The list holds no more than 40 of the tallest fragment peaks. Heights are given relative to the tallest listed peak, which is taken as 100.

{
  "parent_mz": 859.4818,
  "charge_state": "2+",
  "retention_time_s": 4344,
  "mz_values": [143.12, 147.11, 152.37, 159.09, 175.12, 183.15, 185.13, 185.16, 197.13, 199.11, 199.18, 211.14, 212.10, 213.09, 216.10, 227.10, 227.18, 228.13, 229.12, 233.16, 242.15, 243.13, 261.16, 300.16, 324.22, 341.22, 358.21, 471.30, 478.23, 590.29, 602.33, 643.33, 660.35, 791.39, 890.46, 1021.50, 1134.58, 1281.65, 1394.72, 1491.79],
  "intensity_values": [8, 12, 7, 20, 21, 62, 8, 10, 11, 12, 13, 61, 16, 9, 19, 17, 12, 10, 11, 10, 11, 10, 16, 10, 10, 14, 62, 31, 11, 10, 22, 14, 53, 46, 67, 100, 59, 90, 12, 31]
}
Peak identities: y1 +R at 175.12, y6 at 660.35, y7 +M at 791.39, y8 +V at 890.46, y9 +M at 1021.50, y10 +I at 1134.58, y11 +F at 1281.65, y12 +I at 1394.72, y13 +P at 1491.79, b2 +IL at 227.18, b3 +P at 324.22, y6-NH3 at 643.33, a2 at 199.18, internal-LP-CO at 183.15, internal-IA at 185.13, internal-LP at 211.14, internal-IF-CO at 233.16, internal-IF at 261.16, internal-PIF at 358.21, internal-LPIF at 471.30, internal-PIFIM at 602.33
Top candidate: ILPIFIMVMPGM(+15.99)IAR (confidence 0.85); else ILPIFIMVMPGMISR (confidence 0.05)
PTMs: oxidation on M12
Molecular formula: C80H136N18O17S3
Measured neutral mass: 1716.949 Da

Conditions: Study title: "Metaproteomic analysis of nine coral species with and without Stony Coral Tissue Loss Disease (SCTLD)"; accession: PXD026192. Sample conditions: organism: Dichocoenia stokesii; material: coral nubbin (tissue with skeleton). The proteins underwent trypsin digestion. MS used: Orbitrap Fusion Lumos.